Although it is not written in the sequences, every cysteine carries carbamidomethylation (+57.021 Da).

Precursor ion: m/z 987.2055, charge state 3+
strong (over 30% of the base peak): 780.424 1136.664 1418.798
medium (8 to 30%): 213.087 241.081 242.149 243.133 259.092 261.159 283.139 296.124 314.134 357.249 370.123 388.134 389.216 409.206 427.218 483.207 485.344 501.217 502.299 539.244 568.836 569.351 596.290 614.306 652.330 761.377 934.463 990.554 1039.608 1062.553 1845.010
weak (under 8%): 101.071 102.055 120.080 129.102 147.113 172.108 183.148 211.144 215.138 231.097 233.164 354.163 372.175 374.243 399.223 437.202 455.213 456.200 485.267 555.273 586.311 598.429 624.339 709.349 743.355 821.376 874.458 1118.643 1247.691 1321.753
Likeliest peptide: EEELLFLQLPDTLPGQPPTQDIKPIK
Confidence: 0.99
PTMs: none
Calculated mass: 2958.5954 Da
Mass error: -0.2 ppm
Cleavages seen: 15 of 25
Peak assignments:
- Q immonium, 101.07
- a1+, 102.06
- F immonium, 120.08
- y1-H2O+, 129.10
- y1+, 147.11
- internal-LP-CO, 183.15
- internal-LP, 211.14
- internal-PD, 213.09
- internal-TL, 215.14
- a2+, 231.10
- internal-LF-CO, 233.16
- b2-H2O+, 241.08
- internal-LQ, 242.15
- internal-EL, 243.13
- b2+, 259.09
- internal-LF, 261.16
- internal-PGQ, 283.14
- internal-PDT-H2O, 296.12
- internal-PDT, 314.13
- internal-EEL-H2O, 354.16
- y3+, 357.25
- b3-H2O+, 370.12
- internal-EEL, 372.18
- internal-LLF, 374.24
- b3+, 388.13
- internal-FLQ, 389.22
- internal-LPDT, 427.22
- b4-H2O+, 483.21
- y4+, 485.34
- b4+, 501.22
- internal-LFLQ, 502.30
- internal-PPTQD, 539.24
- internal-PTQDI, 555.27
- y10++, 568.84
- a5+, 586.31
- b5-H2O+, 596.29
- y5+, 598.43
- b5+, 614.31
- internal-PPTQDI, 652.33
- b6-H2O+, 743.36
- b6+, 761.38
- b7+, 874.46
- y9+, 1039.61
- y10-H2O+, 1118.64
- y10+, 1136.66
- y11-NH3+, 1247.69
- y12+, 1321.75
- y13+, 1418.80
- y17+, 1845.01

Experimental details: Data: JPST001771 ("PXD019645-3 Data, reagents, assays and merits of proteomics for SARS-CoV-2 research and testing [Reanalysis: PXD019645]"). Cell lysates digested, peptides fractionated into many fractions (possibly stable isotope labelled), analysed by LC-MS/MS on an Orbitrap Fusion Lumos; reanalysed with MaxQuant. Sample details: material: cells. Digested with trypsin. MS/MS acquired on Orbitrap Fusion Lumos.